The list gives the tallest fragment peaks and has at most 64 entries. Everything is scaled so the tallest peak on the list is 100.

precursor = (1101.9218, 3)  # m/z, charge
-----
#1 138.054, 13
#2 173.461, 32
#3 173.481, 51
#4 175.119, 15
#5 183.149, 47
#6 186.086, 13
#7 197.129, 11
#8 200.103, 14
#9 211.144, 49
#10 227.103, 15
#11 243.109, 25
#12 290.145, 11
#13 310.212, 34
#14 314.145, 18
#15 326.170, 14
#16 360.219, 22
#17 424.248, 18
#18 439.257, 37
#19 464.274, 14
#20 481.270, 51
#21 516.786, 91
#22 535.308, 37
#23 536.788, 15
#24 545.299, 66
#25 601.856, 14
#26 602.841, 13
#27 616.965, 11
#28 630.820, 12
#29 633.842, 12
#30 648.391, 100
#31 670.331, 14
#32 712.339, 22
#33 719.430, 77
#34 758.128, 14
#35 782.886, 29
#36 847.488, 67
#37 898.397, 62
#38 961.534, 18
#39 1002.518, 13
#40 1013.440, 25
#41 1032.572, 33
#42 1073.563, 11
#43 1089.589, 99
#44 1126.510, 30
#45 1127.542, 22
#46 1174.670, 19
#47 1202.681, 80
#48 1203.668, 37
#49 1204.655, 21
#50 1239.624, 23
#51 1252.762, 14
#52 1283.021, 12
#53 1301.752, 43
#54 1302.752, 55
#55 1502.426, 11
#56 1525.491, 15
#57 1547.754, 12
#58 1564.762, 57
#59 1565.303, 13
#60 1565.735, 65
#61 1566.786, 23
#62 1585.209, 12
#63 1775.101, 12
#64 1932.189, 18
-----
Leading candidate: (tmt)-YAAIAQNAGLVPIVEPEVLLDGEH(cam)DIDR [uncertain]; or (tmt)-YAAIAQNAGLVPIVEPEVLLDGEHD(cam)IDR [outside chance]
Localization is not certain.
Neutral mass: 3302.744 Da
Fragment ions, taking the likeliest candidate: 175.119 y1, 290.145 y2, 712.339 y5, 898.397 y7, 1013.440 y8, 1126.510 y9, 1564.762 y13, 782.886 y13²⁺, 464.274 b2, 535.308 b3, 648.391 b4, 719.430 b5, 847.488 b6, 961.534 b7, 1032.572 b8, 1089.589 b9, 1202.681 b10, 1301.752 b11, 1565.303 b27²⁺, 1547.754 y13-NH3, 183.149 internal PI-CO, 186.086 internal NA, 197.129 internal VP, 200.103 internal AQ, 211.144 internal PI, 227.103 internal EP, 243.109 internal QN, 310.212 internal LVP, 314.145 internal AQN, 326.170 internal VEP, 439.257 internal PIVE, 1302.752 b11 13C

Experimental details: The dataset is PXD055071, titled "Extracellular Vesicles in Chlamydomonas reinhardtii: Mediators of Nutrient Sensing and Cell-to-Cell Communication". The sample originates from Chlamydomonas reinhardtii. Conditions of this sample: material: extracellular vesicles from culture medium. The protein sample was treated with trypsin for digestion. Run on Orbitrap Fusion, fragmented with HCD.